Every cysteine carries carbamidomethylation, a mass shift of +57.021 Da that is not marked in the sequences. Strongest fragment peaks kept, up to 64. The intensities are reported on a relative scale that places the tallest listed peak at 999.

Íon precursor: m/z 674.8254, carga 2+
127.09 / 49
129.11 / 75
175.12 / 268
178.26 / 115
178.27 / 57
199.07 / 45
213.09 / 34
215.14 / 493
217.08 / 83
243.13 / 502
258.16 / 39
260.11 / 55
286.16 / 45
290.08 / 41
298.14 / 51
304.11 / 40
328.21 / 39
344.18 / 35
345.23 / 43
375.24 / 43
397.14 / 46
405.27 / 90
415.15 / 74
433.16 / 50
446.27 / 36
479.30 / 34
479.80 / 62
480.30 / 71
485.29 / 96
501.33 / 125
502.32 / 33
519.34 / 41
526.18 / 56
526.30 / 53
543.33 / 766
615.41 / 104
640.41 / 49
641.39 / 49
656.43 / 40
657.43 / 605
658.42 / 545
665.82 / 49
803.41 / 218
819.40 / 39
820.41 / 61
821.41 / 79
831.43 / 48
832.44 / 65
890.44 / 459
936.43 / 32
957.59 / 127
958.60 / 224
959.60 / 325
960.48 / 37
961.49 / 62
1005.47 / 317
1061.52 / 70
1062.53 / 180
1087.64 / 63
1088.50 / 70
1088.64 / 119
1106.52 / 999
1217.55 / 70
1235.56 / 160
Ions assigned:
175.12  y1
199.07  int(TD-H2O)
215.14  a2
217.08  int(TD)
243.13  b2
304.11  int(TDS)
344.18  b3
375.24  y3
433.16  int(ETDS)
446.27  y4
526.30  y5-NH3
543.33  y5
665.82  precursor-H2O++
803.41  y7
890.44  y8
1005.47  y9
1088.50  y10-H2O
1106.52  y10
1217.55  y11-H2O
1235.56  y11
Assignment: IETDSEMPASLR
Match confidence: 0.99
Elemental formula: C55H93N15O22S
Calculated monoisotopic mass: 1347.6340 Da
Precursor mass error: +1.6 ppm
Share of listed intensity explained: 53%
Bonds covered: 9 of 11
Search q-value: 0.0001
From protein: Polyphosphate kinase (ppk, Q2KA42)
Residues the ladder does not order: E6-M7, S10-L11

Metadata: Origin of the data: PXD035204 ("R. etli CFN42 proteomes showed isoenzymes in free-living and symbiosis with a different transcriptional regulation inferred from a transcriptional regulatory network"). Sample from Rhizobium etli CFN 42. Sample details: strain: CFN42; material: free-living cells; setting: free-living culture; time: 6 h growth; medium: minimal medium with ammonium chloride and succinate. The protease here was trypsin. The mass spectrometer used was LTQ, with HCD as the fragmentation method.